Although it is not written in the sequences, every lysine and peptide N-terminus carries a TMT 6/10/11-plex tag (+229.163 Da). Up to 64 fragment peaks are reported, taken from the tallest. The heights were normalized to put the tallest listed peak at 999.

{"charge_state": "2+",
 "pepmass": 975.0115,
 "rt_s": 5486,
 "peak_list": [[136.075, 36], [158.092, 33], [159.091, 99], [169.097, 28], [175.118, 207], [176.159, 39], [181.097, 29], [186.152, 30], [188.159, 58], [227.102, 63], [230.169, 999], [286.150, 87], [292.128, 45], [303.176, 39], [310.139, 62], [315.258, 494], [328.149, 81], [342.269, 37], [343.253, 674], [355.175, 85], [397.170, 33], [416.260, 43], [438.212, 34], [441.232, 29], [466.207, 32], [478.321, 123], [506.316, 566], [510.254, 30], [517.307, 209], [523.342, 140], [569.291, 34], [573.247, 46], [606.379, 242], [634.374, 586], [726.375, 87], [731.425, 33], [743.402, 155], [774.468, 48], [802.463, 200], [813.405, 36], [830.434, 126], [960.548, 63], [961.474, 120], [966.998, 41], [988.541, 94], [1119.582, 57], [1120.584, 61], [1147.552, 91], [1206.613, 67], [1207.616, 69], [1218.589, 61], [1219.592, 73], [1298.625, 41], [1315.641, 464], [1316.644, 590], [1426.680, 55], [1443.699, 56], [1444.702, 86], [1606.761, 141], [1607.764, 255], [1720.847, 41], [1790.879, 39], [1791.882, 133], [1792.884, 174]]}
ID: IYQPAWMSPETLQR
Conf.: 0.99
Modifications: only the fixed ones
Elemental formula: C86[13C]4H138N21[15N]O24S
Error: +0.3 ppm
Matched intensity: 90%
Cleavages seen: 12 of 13
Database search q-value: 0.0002
Protein match: Integrin-linked kinase (Ilk, Q9NHC7)
Location: 347-360
Stretches of unproven order: P9-E10
Explained peaks:
175.118 y1
303.176 y2
416.260 y3
517.307 y4
743.402 y6
830.434 y7
961.474 y8
1147.552 y9
1218.589 y10
1315.641 y11
1443.699 y12
1606.761 y13
343.253 b1
506.316 b2
634.374 b3
731.425 b4
802.463 b5
988.541 b6
1119.582 b7
1206.613 b8
158.092 y1-NH3
286.150 y2-NH3
726.375 y6-NH3
813.405 y7-NH3
1298.625 y11-NH3
1426.680 y12-NH3
315.258 a1
478.321 a2
606.379 a3
774.468 a5
960.548 a6
169.097 int PA
227.102 int PE
292.128 int YQ
310.139 int PET-H2O
328.149 int PET
355.175 int PAW
441.232 int PETL
569.291 int PETLQ
573.247 int PAWMS
136.075 imm(Y)
159.091 imm(W)
230.169 cleaved tag
1120.584 b7 isotope
1207.616 b8 isotope
1219.592 y10 isotope
1316.644 y11 isotope
1444.702 y12 isotope
1607.764 y13 isotope

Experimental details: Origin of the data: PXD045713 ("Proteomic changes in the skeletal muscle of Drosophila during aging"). The biological material was derived from Drosophila melanogaster. Sample conditions: run type: fraction series; strain: w1118; material: thorax (skeletal muscle), male; mixed conditions: age 1 week and 8 weeks; fraction: 5. The sample was digested using trypsin. Instrument: Orbitrap Fusion (fragmentation by HCD).